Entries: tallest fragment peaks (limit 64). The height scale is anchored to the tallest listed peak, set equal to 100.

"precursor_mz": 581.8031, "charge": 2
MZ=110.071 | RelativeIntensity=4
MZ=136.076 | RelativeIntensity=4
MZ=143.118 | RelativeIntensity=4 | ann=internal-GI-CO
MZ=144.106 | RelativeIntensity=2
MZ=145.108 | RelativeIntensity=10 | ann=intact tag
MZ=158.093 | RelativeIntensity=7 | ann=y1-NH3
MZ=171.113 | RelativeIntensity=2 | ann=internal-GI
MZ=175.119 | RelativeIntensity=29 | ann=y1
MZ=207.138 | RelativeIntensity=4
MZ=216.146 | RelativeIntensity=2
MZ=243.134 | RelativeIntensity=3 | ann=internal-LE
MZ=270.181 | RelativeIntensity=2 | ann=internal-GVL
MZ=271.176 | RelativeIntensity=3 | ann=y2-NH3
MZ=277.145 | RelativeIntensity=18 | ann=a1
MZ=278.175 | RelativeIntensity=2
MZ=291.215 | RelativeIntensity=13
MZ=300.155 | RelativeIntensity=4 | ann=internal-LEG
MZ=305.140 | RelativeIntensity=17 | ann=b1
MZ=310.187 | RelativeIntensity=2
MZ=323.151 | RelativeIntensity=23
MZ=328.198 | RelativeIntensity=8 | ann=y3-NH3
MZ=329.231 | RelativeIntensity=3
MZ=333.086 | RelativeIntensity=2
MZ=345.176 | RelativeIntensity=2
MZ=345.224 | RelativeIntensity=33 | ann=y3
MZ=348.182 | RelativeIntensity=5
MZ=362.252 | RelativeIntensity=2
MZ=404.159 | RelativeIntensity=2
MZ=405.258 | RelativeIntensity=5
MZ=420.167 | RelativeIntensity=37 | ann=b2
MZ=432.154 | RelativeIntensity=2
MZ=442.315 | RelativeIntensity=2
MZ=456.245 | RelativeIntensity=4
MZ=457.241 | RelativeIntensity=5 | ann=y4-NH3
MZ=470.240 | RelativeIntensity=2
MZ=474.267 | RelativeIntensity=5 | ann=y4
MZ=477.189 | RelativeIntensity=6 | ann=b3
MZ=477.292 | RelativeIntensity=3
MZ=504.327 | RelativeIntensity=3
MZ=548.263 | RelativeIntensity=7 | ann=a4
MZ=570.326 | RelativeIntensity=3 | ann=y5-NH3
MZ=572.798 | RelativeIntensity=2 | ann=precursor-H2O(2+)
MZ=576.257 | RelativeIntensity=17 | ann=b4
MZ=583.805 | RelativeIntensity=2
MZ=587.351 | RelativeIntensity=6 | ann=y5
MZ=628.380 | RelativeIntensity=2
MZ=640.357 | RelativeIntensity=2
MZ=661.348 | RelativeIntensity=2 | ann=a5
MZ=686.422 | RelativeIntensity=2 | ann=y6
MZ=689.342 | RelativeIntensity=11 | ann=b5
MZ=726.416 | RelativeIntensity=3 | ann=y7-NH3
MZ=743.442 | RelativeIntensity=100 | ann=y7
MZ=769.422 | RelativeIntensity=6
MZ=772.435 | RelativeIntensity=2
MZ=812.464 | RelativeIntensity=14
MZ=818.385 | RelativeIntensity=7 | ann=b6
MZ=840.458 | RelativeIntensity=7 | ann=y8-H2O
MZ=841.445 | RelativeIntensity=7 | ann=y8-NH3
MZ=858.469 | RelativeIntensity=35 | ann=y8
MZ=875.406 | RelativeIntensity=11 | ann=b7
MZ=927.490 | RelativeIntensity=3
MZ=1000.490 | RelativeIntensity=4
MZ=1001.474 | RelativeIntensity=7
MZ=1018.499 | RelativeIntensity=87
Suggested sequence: [iTRAQ4plex]-C[Carbamidomethyl]N[Deamidated]GVLEGIR, 99%
Backbone bonds with an ion: 8 of 8; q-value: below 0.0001

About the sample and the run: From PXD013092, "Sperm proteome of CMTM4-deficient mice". The sample was obtained from Mus musculus. Enzymatic digestion was performed using trypsin. Note that the instrument was Q Exactive.